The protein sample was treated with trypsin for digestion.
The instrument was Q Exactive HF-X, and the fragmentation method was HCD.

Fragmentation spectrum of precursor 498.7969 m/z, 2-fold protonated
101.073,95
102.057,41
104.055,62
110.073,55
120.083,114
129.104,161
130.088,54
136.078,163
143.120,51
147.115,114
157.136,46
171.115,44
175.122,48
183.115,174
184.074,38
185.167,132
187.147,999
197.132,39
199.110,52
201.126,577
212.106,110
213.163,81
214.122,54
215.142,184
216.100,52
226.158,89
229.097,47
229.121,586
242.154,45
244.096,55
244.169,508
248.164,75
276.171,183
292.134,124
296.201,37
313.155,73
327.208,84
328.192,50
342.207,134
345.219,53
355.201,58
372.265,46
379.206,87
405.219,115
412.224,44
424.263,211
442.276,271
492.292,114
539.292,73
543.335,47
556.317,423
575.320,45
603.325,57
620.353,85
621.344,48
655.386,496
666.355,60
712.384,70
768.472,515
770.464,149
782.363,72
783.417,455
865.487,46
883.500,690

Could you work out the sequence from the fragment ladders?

A precursor at m/z 498.7969 with charge 2+ means a neutral mass of 995.579 Da.

y series, C-terminal residue first, counted from water plus a proton (19.018):
y1 147.115: +128.097 = K
y2 244.169: +97.054 = P
y3 345.219: +101.050 = T
y4 442.276: +97.057 = P
y5 556.317: +114.041 = N
y6 655.386: +99.069 = V
y7 768.472: +113.086 = L/I
y8 883.500: +115.028 = D
Last y ion to whole peptide (MH+): 113.09 = L/I

Take a proton (1.007) as the start and read the b series from the N-terminus:
b2 229.121: +228.114 = possibly D + L/I, or E + V
b3 342.207: +113.086 = L/I

Peptide matched to the spectrum: IDIVNPTPK, computed mass 995.565 Da. The steps do not tell L from I, so the letters chosen there are not shown by the ladders.

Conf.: 0.99
Ions assigned: 147.115 (y1 +K); 244.169 (y2 +P); 345.219 (y3 +T); 442.276 (y4 +P); 556.317 (y5 +N); 655.386 (y6 +V); 768.472 (y7 +I); 883.500 (y8 +D); 229.121 (b2 +ID); 342.207 (b3 +I); 129.104 (y1-H2O); 130.088 (y1-NH3); 226.158 (y2-H2O); 327.208 (y3-H2O); 424.263 (y4-H2O); 539.292 (y5-NH3); 865.487 (y8-H2O); 201.126 (a2); 171.115 (internal PT-CO); 185.167 (internal IV-CO); 199.110 (internal PT); 212.106 (internal NP); 213.163 (internal IV); 214.122 (internal VN); 313.155 (internal NPT); 328.192 (internal DIV); 412.224 (internal VNPT)